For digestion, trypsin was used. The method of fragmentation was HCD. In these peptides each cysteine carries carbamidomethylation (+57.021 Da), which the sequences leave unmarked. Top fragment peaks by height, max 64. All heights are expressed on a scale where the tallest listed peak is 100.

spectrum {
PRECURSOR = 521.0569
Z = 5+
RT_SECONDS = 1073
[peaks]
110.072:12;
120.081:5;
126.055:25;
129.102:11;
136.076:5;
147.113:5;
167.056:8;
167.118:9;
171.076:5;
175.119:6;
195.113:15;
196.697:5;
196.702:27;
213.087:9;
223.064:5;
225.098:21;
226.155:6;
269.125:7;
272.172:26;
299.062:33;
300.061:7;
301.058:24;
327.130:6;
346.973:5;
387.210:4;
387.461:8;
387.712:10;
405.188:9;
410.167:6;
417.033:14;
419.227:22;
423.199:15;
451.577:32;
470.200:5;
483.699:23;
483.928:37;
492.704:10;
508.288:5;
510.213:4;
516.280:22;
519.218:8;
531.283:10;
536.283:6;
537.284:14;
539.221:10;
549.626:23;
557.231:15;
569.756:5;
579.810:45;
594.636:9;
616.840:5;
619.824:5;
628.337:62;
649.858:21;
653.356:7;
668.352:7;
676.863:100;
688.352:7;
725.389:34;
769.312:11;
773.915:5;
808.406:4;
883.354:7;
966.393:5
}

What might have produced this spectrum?
- SHSGTSPDNTAPPPPPPRPQPSHSR 99%

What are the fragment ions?
110.072 (immonium H); 167.118 (int(PP-CO)); 175.119 (y1); 195.113 (int(PP)); 213.087 (int(PD)); 225.098 (b2); 327.130 (int(PDN)); 419.227 (y11+++); 451.577 (y12+++); 470.200 (b5); 483.699 (b10-H2O++); 483.928 (y13+++); 492.704 (b10++); 516.280 (y14+++); 519.218 (b11-H2O++); 531.283 (y9++); 539.221 (b6-H2O); 557.231 (b6); 579.810 (y10++); 619.824 (y11-NH3++); 628.337 (y11++); 668.352 (y12-NH3++); 676.863 (y12++); 725.389 (y13++); 769.312 (b8); 773.915 (y14++); 808.406 (y7); 883.354 (b9); 966.393 (b10-H2O)

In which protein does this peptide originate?
RalBP1-associated Eps domain-containing protein 1 (REPS1, Q96D71), residues 535 to 559.

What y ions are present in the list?
y1, y7, y9, y10, y11, y12, y13 and y14.

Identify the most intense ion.
The peak at m/z 676.863 belongs to y12++, i.e. the last 12 residues (PPPPRPQPSHSR), charge 2+.

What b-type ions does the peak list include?
b2, b5, b6, b8, b9 and b10.